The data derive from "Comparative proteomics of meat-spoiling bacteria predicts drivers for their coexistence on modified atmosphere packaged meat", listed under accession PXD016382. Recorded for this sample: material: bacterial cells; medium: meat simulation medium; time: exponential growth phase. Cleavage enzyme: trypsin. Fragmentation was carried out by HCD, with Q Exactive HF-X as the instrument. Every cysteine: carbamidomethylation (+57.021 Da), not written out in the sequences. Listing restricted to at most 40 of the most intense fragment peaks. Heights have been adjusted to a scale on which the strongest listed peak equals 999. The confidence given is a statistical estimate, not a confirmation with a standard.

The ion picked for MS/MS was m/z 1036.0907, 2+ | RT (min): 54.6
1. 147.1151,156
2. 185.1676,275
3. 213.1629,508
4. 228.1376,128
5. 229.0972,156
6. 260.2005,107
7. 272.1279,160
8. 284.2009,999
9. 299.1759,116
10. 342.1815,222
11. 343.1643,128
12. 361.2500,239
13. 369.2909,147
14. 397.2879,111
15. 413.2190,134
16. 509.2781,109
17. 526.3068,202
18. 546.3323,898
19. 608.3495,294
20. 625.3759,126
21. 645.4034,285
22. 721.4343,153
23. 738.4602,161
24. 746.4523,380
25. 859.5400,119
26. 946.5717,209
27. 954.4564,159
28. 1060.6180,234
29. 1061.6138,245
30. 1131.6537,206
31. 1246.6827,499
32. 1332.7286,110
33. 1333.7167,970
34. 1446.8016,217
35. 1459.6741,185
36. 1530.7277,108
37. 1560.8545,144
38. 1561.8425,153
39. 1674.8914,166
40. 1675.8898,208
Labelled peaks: {"284.2009": "b3", "1333.7167": "y13", "546.3323": "y5", "213.1629": "b2", "1246.6827": "y12", "746.4523": "y7", "608.3495": "b6-17", "645.4034": "y6", "185.1676": "a2", "1061.6138": "y10 iso1", "361.2500": "y3", "1060.6180": "y10", "342.1815": "int(LNN)", "1446.8016": "y14", "946.5717": "y9", "1675.8898": "y16 iso1", "1131.6537": "y11", "1674.8914": "y16", "738.4602": "b7", "147.1151": "y1", "229.0972": "int(NN)", "721.4343": "b7-17", "369.2909": "a4", "1560.8545": "y15", "413.2190": "int(ALNN)", "228.1376": "int(LN)", "625.3759": "b6", "859.5400": "y8", "299.1759": "int(ALN)", "397.2879": "b4", "260.2005": "y2"}
Top hit: LVALNNLSN[+0.9840]ANSLTVGQTLK
Estimated confidence: 98%
Next best: nothing close
Modifications: deamidation on N9 | Molecular formula: C89H155N25O31 | Theoretical neutral mass: 2070.1321 Da | Precursor mass error: +16.8 ppm | Matched intensity: 87%